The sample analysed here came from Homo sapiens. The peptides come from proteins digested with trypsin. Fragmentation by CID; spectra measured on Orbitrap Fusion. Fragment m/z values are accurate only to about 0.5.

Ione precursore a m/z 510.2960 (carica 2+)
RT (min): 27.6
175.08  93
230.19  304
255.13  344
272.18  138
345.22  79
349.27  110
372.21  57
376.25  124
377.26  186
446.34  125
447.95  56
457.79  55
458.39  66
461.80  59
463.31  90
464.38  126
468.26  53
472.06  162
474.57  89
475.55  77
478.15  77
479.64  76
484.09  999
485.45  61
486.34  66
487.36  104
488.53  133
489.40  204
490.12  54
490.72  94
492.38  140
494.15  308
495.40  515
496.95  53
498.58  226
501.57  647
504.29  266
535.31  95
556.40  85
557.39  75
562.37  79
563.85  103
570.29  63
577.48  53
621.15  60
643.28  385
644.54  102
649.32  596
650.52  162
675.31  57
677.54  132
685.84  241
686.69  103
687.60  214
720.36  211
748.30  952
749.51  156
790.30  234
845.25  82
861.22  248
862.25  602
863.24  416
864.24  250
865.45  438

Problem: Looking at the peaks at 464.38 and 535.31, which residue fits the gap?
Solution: For a gap of 70.93, the match is alanine (A), with residue mass 71.04.

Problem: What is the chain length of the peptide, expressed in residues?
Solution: 7 residues.

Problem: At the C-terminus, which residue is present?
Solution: It is arginine (R).

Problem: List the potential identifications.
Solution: [+229.1629]-FSANVPR [99%]

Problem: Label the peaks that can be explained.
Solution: 175.08 -> y1; 272.18 -> y2; 556.40 -> y5; 643.28 -> y6; 377.26 -> b1; 464.38 -> b2; 535.31 -> b3; 649.32 -> b4; 748.30 -> b5; 845.25 -> b6; 468.26 -> y4-NH3; 446.34 -> b2-H2O; 349.27 -> a1; 501.57 -> precursor-H2O++; 650.52 -> b4 13C

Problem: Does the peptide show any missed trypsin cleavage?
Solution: None.

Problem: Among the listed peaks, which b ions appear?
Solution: b1, b2, b3, b4, b5 and b6.

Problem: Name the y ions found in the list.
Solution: y1, y2, y5 and y6.

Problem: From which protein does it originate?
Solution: Endoribonuclease Dicer (DICER1, Q9UPY3), residues 1845 to 1851.